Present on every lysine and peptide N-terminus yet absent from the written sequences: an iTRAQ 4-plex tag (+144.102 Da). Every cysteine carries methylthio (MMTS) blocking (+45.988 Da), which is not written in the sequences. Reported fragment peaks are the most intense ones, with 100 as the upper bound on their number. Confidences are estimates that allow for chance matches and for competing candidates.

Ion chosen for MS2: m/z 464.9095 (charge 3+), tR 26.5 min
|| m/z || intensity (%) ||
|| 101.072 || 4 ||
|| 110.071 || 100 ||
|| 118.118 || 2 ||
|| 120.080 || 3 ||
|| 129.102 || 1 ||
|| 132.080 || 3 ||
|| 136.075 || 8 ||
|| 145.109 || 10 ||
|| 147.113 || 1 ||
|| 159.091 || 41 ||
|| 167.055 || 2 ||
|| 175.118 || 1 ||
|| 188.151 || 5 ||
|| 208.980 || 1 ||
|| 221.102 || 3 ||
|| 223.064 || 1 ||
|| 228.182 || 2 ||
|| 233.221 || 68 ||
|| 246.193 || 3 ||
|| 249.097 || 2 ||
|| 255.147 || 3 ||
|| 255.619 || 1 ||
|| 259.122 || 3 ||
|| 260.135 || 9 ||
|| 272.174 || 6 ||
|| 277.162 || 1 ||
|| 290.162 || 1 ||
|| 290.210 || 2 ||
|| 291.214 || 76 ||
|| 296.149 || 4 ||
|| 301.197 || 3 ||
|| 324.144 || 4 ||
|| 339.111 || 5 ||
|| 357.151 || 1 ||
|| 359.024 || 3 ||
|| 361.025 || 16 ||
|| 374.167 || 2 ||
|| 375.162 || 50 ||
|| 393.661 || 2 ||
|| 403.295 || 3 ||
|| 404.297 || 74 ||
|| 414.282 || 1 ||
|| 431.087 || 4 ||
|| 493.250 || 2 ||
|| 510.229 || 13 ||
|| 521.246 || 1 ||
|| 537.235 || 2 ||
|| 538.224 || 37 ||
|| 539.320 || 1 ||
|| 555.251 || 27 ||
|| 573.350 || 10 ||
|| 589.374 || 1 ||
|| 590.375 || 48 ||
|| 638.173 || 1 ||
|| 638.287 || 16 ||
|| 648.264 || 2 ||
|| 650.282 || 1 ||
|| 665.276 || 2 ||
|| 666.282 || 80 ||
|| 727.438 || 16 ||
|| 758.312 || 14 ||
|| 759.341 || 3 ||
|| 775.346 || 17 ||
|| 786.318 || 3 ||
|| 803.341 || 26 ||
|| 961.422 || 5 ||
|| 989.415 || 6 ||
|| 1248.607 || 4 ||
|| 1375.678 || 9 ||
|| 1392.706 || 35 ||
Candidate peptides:
- DDYQHWIK (high, 99%)
Chemical formula: C59[13C]6H93N15[15N]2O17
Monoisotopic mass: 1391.7077 Da
Matched intensity: 76%
Neutral mass: 1391.707 Da
Residues whose order the peaks leave open: none
Ions assigned:
  110.071 Imm-H
  666.282 b4
  291.214 y1
  404.297 y2
  375.162 b2
  590.375 y3
  159.091 Imm-W
  538.224 b3
  1392.706 precursor
  803.341 b5
  775.346 a5
  727.438 y4
  638.287 a4
  510.229 a3
  573.350 y3-NH3
  145.109 tag ion
  260.135 b1
  136.075 Imm-Y
  989.415 b6
  961.422 a6
  101.072 Imm-Q
  296.149 int(HW-CO)
  324.144 int(HW)
  786.318 b5-NH3
  393.661 b5-NH3++
  357.151 b2-H2O

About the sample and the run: Species listed for the study: Triticum aestivum and Triticum turgidum subsp. durum. Flour extracted with 50% 1-propanol/Tris/DTT (total extractable protein), acetone precipitation, trypsin digestion, iTRAQ 4-plex labelling, high-pH RP fractionation into 12 fractions, nanoLC on PepMap C18 with Q Exactive HF DDA. Recorded for this sample: material: wholemeal flour (grain); extract: total extractable protein (50% 1-propanol, Tris-HCl, DTT), tryptic peptides; itraq mix: control cultivar (114, 116) and ATI-silenced line (115, 117). Cleavage enzyme: trypsin. Instrument: Q Exactive HF.